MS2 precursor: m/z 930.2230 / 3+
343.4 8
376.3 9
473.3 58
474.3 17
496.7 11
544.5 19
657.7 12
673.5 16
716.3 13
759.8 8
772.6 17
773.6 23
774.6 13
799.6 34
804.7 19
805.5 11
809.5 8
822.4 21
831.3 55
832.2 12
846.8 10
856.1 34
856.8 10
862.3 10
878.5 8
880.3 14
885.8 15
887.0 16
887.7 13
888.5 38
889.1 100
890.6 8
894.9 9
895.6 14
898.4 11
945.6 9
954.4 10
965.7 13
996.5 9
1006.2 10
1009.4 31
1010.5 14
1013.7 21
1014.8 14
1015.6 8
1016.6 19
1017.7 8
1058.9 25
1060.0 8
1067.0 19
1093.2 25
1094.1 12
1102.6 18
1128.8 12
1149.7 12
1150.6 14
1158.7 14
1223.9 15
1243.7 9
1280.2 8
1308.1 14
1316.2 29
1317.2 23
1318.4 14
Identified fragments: 376.3 = y_1 | 473.3 = y_2 | 673.5 = y_4 | 772.6 = y_5 | 1013.7 = y_7 | 1128.8 = y_8 | 1243.7 = y_9 | 887.0 = y_12(2+) | 1067.0 = y_15(2+) | 1223.9 = y_18(2+) | 343.4 = b_1 | 544.5 = b_3 | 657.7 = b_4 | 804.7 = b_5 | 1016.6 = b_7 | 716.3 = b_9(2+) | 773.6 = b_10(2+) | 831.3 = b_11(2+) | 888.5 = b_12(2+) | 1009.4 = b_14(2+) | 1058.9 = b_15(2+) | 1102.6 = b_16(2+) | 1158.7 = b_17(2+) | 474.3 = y_2+i | 805.5 = b_5+i | 1014.8 = y_7+i | 1017.7 = b_7+i
Call: (tmt)-LSNIFIVGK(tmt)DDDLQVSLPK(tmt), 90%
Molecular formula: C119[13C]12H217N26[15N]3O36 | Cleavages seen: 14 of 18 | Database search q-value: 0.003 | Protein: 40S ribosomal protein S4 (PECAL_3P09640, A0A8J2SF97) | Species: Pelagomonas calceolata | Residues whose order the peaks leave open: S2-N3, I6-V7, G8-K9, L13-Q14

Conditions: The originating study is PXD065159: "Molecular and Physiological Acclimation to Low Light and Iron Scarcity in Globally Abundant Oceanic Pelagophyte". Source organism: Pelagomonas calceolata. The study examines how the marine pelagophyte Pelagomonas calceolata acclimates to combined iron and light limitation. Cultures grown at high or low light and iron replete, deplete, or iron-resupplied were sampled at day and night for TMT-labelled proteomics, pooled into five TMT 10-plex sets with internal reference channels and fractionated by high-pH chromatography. Sample details: strain: CCMP1756; material: cells; medium: Aquil synthetic seawater; mixed conditions: iron replete, deplete and resupply at high and low light, day and night, plus pooled reference; fraction: 10. The digestion used trypsin. Fragmentation by CID; spectra measured on LTQ Orbitrap Velos. Fragment masses are of low resolution, good to about 0.5 m/z.